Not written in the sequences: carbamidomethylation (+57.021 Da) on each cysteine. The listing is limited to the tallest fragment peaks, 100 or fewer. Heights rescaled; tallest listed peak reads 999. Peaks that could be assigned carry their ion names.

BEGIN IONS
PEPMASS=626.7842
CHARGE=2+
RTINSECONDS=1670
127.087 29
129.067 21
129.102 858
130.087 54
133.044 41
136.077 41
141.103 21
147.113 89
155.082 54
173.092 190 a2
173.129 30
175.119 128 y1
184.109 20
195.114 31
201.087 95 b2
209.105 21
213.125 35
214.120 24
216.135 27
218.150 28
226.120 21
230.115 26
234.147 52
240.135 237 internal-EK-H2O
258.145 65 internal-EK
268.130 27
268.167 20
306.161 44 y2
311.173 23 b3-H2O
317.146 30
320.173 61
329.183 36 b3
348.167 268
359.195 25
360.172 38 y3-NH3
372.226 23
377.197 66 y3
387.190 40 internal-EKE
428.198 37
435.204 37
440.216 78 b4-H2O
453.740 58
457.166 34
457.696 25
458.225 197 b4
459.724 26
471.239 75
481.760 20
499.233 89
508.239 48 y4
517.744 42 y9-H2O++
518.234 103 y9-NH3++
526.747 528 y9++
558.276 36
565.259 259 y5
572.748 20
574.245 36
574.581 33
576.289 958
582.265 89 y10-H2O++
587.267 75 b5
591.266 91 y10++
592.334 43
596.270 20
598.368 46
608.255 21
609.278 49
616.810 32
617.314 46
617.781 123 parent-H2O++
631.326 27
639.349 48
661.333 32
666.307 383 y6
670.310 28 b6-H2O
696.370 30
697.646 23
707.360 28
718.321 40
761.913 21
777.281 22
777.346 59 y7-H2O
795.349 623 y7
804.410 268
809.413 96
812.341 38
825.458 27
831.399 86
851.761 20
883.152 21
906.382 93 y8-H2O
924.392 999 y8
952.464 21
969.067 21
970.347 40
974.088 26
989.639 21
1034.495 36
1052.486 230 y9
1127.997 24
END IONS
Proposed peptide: AEKEETGMAMR [99%]
Chemical formula: C49H85N15O19S2
Precursor error: -3.9 ppm
Share of listed intensity explained: 51%
Protein: Protein-glutamine gamma-glutamyltransferase 2 (TGM2, P21980)
Residues: 466-476
Taxon: Homo sapiens
Observed mass: 1251.554 Da
Order taken from the database: none

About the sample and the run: The sample originates from Homo sapiens. The sample: clinical group: histologically normal; time: fetal; material: liver; extract: basic reversed-phase peptide fractionation; method: basic reversed-phase fractionation, LTQ Orbitrap Elite; fraction: 11. How were the ions fragmented? By HCD.